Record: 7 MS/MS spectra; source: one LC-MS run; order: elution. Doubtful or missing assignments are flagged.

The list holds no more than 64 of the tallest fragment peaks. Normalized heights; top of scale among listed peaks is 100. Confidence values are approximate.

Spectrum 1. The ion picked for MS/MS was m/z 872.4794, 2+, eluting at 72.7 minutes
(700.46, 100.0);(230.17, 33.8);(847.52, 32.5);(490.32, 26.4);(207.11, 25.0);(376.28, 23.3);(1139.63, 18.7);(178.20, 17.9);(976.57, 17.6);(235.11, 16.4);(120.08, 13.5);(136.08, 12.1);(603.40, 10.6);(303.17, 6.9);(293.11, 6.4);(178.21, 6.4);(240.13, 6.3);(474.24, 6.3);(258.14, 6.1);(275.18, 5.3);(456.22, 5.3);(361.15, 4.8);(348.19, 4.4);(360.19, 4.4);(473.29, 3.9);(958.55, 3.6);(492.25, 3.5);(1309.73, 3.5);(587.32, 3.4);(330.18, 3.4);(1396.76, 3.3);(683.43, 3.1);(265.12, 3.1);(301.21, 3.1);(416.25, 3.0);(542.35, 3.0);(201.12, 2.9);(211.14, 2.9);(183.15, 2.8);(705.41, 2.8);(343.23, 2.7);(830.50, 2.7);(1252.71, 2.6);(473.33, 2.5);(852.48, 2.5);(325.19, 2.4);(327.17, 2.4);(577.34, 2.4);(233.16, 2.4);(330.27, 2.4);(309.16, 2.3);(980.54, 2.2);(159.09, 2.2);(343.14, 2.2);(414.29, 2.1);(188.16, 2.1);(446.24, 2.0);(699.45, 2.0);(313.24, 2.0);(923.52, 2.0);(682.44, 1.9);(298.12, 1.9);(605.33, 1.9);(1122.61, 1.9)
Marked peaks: 376.28 -> y1, 490.32 -> y2, 603.40 -> y3, 700.46 -> y4, 847.52 -> y5, 976.57 -> y6, 1139.63 -> y7, 1252.71 -> y8, 1309.73 -> y9, 1396.76 -> y10, 235.11 -> b2, 348.19 -> b3, 492.25 -> b5, 605.33 -> b6, 473.29 -> y2-NH3, 682.44 -> y4-H2O, 683.43 -> y4-NH3, 830.50 -> y5-NH3, 958.55 -> y6-H2O, 1122.61 -> y7-NH3, 330.18 -> b3-H2O, 474.24 -> b5-H2O, 587.32 -> b6-H2O, 207.11 -> a2, 577.34 -> a6, 183.15 -> internal PL-CO, 201.12 -> internal LS, 211.14 -> internal PL, 240.13 -> internal LSG-H2O, 258.14 -> internal LSG, 265.12 -> internal YE-CO, 293.11 -> internal YE, 325.19 -> internal PLN, 120.08 -> imm. F, 136.08 -> imm. Y, 230.17 -> intact tag
Sequence: SFLSGLYEFPLNK(tmt), high, 99%
Error: -0.2 ppm; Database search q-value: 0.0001; Order not fixed by the main ion series: S1-F2

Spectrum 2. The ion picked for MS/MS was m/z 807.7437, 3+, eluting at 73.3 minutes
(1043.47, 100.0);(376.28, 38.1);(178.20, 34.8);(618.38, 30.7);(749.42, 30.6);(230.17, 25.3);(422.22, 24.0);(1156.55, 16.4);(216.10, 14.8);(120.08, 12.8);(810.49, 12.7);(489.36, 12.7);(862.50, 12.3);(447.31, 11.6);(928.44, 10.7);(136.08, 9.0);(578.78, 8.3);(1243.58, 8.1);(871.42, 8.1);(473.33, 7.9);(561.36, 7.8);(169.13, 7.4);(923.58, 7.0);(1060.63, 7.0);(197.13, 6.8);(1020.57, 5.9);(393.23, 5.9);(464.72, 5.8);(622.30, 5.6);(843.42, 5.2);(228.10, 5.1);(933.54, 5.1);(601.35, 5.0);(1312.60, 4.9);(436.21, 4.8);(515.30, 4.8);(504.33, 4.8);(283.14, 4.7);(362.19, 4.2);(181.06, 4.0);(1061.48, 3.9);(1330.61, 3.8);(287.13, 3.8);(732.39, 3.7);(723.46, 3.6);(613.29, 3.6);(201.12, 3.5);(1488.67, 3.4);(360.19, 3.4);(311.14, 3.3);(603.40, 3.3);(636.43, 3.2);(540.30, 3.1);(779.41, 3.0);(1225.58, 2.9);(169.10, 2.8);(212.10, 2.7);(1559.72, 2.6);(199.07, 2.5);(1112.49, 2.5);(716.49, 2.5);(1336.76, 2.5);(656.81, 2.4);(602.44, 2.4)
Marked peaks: 376.28 -> y1, 447.31 -> y2, 561.36 -> y3, 618.38 -> y4, 749.42 -> y5, 862.50 -> y6, 933.54 -> y7, 1020.57 -> y8, 393.23 -> b1, 540.30 -> b2, 871.42 -> b5, 928.44 -> b6, 1043.47 -> b7, 1156.55 -> b8, 1243.58 -> b9, 1330.61 -> b10, 1488.67 -> b12, 1559.72 -> b13, 601.35 -> y4-NH3, 732.39 -> y5-NH3, 1225.58 -> b9-H2O, 1312.60 -> b10-H2O, 843.42 -> a5, 201.12 -> internal LS, 120.08 -> imm. F, 136.08 -> imm. Y, 230.17 -> intact tag
Sequence: (tmt)-YFD(-h2o)SFGDLSSASAIMGNAK(tmt), low, 50%; else (tmt)-YFDS(-h2o)FGDLSSASAIMGNAK(tmt), low, 40%
Positional isomers that this scan does not fully resolve.

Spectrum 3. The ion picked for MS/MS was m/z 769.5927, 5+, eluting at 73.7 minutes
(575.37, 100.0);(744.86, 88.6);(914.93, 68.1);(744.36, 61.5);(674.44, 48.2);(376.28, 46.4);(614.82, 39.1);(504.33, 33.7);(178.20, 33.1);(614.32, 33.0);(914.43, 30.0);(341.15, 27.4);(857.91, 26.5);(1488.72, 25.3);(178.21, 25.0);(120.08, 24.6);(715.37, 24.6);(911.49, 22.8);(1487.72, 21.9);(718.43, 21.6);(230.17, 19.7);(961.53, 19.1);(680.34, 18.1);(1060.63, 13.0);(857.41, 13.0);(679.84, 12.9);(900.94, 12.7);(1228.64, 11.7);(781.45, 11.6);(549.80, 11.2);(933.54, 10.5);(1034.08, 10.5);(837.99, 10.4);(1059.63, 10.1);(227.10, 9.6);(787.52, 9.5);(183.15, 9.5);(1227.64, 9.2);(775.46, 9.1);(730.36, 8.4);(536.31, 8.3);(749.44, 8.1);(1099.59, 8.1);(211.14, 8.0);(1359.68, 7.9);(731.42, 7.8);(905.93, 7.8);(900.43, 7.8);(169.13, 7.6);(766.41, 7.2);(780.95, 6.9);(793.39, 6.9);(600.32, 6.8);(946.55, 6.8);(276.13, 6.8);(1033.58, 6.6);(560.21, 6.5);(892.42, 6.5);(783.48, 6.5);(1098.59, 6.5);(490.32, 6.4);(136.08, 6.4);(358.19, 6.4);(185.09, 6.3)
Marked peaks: 376.28 -> y1, 504.33 -> y2, 575.37 -> y3, 674.44 -> y4, 787.52 -> y5, 490.32 -> b2, 718.43 -> b4, 775.46 -> b5, 961.53 -> b6, 1098.59 -> b7, 549.80 -> b7²⁺, 1227.64 -> b8, 614.32 -> b8²⁺, 679.84 -> b9²⁺, 1487.72 -> b10, 744.36 -> b10²⁺, 857.41 -> b12²⁺, 914.43 -> b13²⁺, 905.93 -> b13-NH3²⁺, 933.54 -> a6, 183.15 -> internal PL-CO, 185.09 -> internal PS, 211.14 -> internal PL, 227.10 -> internal EP, 276.13 -> internal FQ, 341.15 -> internal PEN, 560.21 -> internal PSM(ox)NN, 120.08 -> imm. F, 230.17 -> intact tag, 614.82 -> b8²⁺ iso1, 680.34 -> b9²⁺ iso1, 744.86 -> b10²⁺ iso1, 857.91 -> b12²⁺ iso1, 914.93 -> b13²⁺ iso1, 1099.59 -> b7 iso1, 1228.64 -> b8 iso1, 1488.72 -> b10 iso1
Sequence: (tmt)-FILDGWHEMEPENPLFQPSPSM(ox)NNLVAQK(tmt) via the M+1 peak, fairly high, 95%
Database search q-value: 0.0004; Order not fixed by the main ion series: F1-I2, L3-D4, P11-E12, P14-N24

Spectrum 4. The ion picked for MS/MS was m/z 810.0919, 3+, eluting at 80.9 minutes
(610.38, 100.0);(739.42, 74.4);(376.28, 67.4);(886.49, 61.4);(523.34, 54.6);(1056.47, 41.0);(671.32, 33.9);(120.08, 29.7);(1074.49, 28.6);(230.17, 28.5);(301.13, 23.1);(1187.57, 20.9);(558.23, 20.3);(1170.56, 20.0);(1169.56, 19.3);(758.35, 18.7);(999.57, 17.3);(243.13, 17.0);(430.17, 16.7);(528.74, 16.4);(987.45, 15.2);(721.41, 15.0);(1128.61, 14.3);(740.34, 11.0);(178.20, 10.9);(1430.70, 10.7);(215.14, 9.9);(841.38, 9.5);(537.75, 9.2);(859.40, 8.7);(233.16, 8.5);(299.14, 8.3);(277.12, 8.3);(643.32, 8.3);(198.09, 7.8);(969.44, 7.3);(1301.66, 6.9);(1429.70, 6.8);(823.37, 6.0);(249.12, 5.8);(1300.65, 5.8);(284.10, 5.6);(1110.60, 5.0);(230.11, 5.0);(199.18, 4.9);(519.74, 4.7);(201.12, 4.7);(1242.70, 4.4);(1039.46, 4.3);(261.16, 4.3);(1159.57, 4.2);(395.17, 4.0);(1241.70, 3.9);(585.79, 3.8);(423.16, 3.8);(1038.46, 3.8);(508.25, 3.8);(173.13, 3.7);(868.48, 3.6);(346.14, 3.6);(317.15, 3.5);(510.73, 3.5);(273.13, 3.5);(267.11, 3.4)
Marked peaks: 376.28 -> y1, 523.34 -> y2, 610.38 -> y3, 739.42 -> y4, 886.49 -> y5, 999.57 -> y6, 1128.61 -> y7, 1241.70 -> y8, 721.41 -> y10²⁺, 301.13 -> b2, 430.17 -> b3, 558.23 -> b4, 671.32 -> b5, 758.35 -> b6, 859.40 -> b7, 987.45 -> b8, 1074.49 -> b9, 537.75 -> b9²⁺, 1187.57 -> b10, 1300.65 -> b11, 1429.70 -> b12, 868.48 -> y5-H2O, 1110.60 -> y7-H2O, 740.34 -> b6-H2O, 841.38 -> b7-H2O, 969.44 -> b8-H2O, 1056.47 -> b9-H2O, 528.74 -> b9-H2O²⁺, 1169.56 -> b10-H2O, 273.13 -> a2, 643.32 -> a5, 1159.57 -> a10, 173.13 -> internal LS-CO, 201.12 -> internal LS, 215.14 -> internal IE-CO, 230.11 -> internal TQ, 233.16 -> internal LF-CO, 243.13 -> internal IE, 249.12 -> internal FE-CO, 261.16 -> internal LF, 267.11 -> internal HE, 277.12 -> internal FE, 299.14 -> internal STQ-H2O, 317.15 -> internal STQ, 395.17 -> internal HEQ, 508.25 -> internal HEQL, 120.08 -> imm. F, 230.17 -> intact tag, 1170.56 -> b10-H2O iso1, 1242.70 -> y8 iso1, 1301.66 -> b11 iso1, 1430.70 -> b12 iso1
Sequence: YHEQLSTQSLIELFESFK(tmt), high, 99%
Error: +0.6 ppm; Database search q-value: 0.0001; Order not fixed by the main ion series: Y1-H2

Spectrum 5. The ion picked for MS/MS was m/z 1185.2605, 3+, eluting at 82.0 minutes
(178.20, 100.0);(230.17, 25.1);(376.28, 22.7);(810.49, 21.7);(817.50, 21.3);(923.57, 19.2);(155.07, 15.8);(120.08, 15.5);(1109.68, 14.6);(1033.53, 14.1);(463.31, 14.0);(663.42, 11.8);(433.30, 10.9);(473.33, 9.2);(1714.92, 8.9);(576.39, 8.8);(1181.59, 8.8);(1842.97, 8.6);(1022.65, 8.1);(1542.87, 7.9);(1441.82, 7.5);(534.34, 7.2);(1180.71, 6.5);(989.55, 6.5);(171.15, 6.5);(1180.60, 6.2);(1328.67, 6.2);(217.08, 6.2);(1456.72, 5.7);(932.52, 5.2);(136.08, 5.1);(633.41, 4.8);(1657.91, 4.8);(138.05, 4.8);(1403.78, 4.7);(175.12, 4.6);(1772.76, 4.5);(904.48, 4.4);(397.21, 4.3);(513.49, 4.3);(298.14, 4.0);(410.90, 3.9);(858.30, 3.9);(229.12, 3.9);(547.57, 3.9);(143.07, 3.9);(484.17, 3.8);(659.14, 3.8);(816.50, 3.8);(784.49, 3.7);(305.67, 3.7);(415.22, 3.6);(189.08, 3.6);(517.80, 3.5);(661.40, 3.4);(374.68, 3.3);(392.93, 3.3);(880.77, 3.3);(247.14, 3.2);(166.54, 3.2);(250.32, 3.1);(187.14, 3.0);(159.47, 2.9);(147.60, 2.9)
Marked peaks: 376.28 -> y1, 433.30 -> y2, 534.34 -> y3, 633.41 -> y4, 817.50 -> y6, 932.52 -> y7, 989.55 -> y8, 904.48 -> b6, 1033.53 -> b7, 1180.60 -> b8, 120.08 -> imm. F, 136.08 -> imm. Y, 230.17 -> intact tag, 1181.59 -> b8 iso1
Sequence: (tmt)-ILMEMGEFFQVQDDYLDLFGDPSVTGK(tmt) via the M+1 peak, medium, 75%; else (tmt)-ILMEMGEFFQ(deam)VQDDYLDLFGDPSVTGK(tmt), very low, 10%
Deamidation and a 13C precursor both add about 1 Da.

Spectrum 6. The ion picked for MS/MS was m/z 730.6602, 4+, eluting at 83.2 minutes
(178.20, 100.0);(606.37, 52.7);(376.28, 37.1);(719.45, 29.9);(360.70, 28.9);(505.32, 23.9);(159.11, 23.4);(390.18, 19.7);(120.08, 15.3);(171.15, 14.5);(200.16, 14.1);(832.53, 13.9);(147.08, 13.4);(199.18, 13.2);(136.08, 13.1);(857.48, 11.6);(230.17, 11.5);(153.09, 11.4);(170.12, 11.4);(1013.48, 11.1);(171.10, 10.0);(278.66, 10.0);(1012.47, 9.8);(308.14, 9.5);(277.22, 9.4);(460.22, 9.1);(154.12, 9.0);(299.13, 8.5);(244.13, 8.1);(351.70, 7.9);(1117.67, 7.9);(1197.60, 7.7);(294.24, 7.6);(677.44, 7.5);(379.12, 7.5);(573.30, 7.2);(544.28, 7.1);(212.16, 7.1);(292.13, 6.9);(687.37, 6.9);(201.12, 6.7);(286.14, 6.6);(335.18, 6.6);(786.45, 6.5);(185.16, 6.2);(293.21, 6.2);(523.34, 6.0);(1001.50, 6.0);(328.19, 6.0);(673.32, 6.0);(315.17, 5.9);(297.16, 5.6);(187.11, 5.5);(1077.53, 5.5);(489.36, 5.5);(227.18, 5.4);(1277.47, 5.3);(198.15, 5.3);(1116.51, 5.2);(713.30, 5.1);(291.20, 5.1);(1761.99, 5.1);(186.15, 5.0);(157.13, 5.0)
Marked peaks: 376.28 -> y1, 505.32 -> y2, 606.37 -> y3, 719.45 -> y4, 832.53 -> y5, 1117.67 -> y8, 187.11 -> b2, 244.13 -> b3, 315.17 -> b4, 297.16 -> b4-H2O, 460.22 -> b5-H2O, 573.30 -> b6-H2O, 159.11 -> a2, 286.14 -> internal VDA, 292.13 -> internal GAY, 328.19 -> internal VLD, 544.28 -> internal PAVFE, 673.32 -> internal PAVFEE, 120.08 -> imm. F, 136.08 -> imm. Y, 230.17 -> intact tag
Sequence: SVGAYLPAVFEEVLDLVDAVILTEK(tmt), fairly high, 90%
Error: +0.7 ppm; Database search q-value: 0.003; Order not fixed by the main ion series: S1-V2, Y5-V17, D18-V20

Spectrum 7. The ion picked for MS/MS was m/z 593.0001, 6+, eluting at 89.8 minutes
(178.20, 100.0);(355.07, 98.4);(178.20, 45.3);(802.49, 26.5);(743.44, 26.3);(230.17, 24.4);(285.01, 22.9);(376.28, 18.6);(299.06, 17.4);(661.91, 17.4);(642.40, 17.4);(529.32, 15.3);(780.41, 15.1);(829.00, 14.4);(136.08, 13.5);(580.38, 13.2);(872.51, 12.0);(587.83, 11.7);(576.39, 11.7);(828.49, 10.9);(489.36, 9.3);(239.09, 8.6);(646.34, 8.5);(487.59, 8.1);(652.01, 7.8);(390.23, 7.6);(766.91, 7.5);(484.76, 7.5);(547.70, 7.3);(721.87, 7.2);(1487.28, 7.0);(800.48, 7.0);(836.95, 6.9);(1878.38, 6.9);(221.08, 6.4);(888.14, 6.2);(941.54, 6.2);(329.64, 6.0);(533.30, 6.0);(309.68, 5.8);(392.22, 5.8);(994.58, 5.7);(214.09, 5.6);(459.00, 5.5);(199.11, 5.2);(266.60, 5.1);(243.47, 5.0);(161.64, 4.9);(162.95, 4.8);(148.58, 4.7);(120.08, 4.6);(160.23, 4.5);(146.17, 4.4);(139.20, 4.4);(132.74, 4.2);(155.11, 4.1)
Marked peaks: 376.28 -> y1, 489.36 -> y2, 576.39 -> y3, 802.49 -> y5, 580.38 -> y6²⁺, 661.91 -> y7²⁺, 743.44 -> y8²⁺, 828.49 -> y10²⁺, 529.32 -> b3, 642.40 -> b4, 390.23 -> b5²⁺, 533.30 -> b8²⁺, 487.59 -> b12³⁺, 780.41 -> b13²⁺, 836.95 -> b14²⁺, 652.01 -> b17³⁺, 721.87 -> b12-H2O²⁺, 136.08 -> imm. Y, 230.17 -> intact tag, 829.00 -> y10²⁺ iso1
Sequence: (tmt)-DLALHQTGHNSGVIHSGIYYK(tmt)PESLK(tmt) via the M+1 peak, high, 99%
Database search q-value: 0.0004; Order not fixed by the main ion series: D1-A3, Q6-G8, H9-G12, H15-S16, P22-E23

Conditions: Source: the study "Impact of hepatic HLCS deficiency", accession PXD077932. Sample: Mus musculus. Sample conditions: run type: fraction series; material: liver; genotype: Hlcs floxed; time: 24 h fasted; tmt mix: eGFP-injected control and iCre-injected Hlcs liver knockout; fraction: 10. The proteins underwent trypsin digestion. Fragmentation: HCD; instrument: Orbitrap Fusion Lumos.